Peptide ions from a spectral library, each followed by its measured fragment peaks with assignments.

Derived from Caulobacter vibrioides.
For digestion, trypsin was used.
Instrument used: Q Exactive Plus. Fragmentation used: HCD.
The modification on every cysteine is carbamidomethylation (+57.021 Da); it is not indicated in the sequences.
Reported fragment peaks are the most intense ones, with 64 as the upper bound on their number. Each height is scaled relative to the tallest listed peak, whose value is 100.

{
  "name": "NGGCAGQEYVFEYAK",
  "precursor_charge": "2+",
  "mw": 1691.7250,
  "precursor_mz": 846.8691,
  "msms": {"129.102": [100, "y1-H2O"],"130.086": [26, "y1-NH3"],"133.042": [29, "imm. C(cam)"],"136.076": [74, "imm. Y"],"147.112": [40, "y1"],"172.071": [31, "b2"],"183.113": 19,"200.139": [25, "y2-H2O"],"211.109": 19,"218.150": [29, "y2"],"228.134": 98,"229.093": [38, "b3"],"315.202": 27,"381.213": [74, "y3"],"416.258": 22,"657.321": [72, "y5"],"919.457": [28, "y7"],"1090.587": 24,"1205.629": 22,"1206.624": 29,"1233.576": [75, "y10"],"1276.646": 28,"1304.613": [37, "y11"],"1377.677": 26,"1464.733": 30}
}
Match confidence: very strong, 99%